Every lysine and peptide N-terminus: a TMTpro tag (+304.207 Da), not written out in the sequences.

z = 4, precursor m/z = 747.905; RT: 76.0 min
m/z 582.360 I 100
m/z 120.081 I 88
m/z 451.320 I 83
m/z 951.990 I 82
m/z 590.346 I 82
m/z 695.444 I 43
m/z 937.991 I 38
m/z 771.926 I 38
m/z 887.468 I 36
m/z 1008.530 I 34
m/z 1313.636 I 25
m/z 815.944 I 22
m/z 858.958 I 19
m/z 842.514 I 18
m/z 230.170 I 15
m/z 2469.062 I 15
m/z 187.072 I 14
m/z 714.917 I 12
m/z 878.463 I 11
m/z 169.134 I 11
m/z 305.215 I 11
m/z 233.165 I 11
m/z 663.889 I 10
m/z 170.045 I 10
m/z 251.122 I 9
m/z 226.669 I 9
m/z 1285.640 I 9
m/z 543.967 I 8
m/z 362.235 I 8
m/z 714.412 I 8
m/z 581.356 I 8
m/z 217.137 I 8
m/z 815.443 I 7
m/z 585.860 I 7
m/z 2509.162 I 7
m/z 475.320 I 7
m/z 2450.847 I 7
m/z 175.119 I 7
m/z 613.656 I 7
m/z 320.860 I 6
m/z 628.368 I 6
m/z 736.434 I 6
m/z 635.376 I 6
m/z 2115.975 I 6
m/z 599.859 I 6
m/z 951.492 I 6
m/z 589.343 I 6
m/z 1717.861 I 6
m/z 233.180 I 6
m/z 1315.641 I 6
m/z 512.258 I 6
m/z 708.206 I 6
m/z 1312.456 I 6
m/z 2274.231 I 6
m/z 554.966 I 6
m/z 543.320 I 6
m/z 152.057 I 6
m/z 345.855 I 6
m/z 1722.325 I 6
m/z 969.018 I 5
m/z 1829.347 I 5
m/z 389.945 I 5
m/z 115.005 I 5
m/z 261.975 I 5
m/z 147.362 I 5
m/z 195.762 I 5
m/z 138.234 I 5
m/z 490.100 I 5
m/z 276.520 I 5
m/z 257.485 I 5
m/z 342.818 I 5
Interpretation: GLDPERIIGATDSSGELMFLMK (prob. 99%)
Mods: only the fixed ones
Chemical formula: C119[13C]14H220N28[15N]4O40S2
Bond coverage: 18 of 21
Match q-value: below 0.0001
Protein: Chromobox protein homolog 3 (CBX3, Q13185)
Location: 120-141
Organism: Homo sapiens
Precursor neutral mass: 2987.591 Da
Peak annotations:
- 120.08: Imm-F
- 187.07: int GE
- 305.22: whole tag
- 362.24: b1
- 451.32: y1
- 475.32: b2
- 543.32: b7^2
- 582.36: y2
- 590.35: b3
- 599.86: b8^2
- 628.37: b9^2
- 663.89: b10^2
- 695.44: y3
- 714.41: b11^2
- 714.92: b11^2 13C
- 771.93: b12^2
- 815.44: b13^2
- 842.51: y4
- 858.96: b14^2
- 878.46: b15-18^2
- 887.47: b15^2
- 951.99: b16^2
- 1008.53: b17^2

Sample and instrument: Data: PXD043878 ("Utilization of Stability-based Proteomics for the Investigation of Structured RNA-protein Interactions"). In terms of species, the sample is from Homo sapiens. Sample conditions: strain: LNCaP; material: nuclear lysate. The peptides come from proteins digested with trypsin. Instrument used: Orbitrap Exploris 480. Fragmentation used: HCD.